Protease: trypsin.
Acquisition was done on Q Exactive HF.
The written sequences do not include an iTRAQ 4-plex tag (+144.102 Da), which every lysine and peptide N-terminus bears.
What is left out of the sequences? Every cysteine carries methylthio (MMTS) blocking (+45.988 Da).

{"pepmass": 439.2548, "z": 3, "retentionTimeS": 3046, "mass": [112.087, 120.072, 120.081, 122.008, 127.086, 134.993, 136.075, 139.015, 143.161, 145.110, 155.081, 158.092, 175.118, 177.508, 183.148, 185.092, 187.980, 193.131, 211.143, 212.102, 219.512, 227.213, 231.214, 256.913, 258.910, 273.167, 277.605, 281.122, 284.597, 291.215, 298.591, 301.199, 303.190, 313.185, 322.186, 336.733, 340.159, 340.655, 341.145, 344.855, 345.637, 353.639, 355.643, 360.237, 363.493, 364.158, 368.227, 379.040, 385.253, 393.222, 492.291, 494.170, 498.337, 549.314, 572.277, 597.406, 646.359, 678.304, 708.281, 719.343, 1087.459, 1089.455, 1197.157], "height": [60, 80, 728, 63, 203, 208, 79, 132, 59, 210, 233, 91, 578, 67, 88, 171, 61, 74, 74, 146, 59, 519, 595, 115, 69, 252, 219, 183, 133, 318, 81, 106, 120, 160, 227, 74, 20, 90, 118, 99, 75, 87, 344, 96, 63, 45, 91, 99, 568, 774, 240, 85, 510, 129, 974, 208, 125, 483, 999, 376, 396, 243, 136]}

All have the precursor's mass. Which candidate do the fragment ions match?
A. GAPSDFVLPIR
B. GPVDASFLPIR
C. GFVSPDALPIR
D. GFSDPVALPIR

Answer: A
b and y ions matched: 8 for A, 4 for B, 4 for C and 4 for D.

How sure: 99%
Assigned peaks:
175.118 y1
385.253 y3
193.131 y3++
498.337 y4
597.406 y5
273.167 b2
572.277 b5
719.343 b6
158.092 y1-NH3
368.227 y3-NH3
112.087 imm(R-NH3)
120.081 imm(F)
145.110 intact tag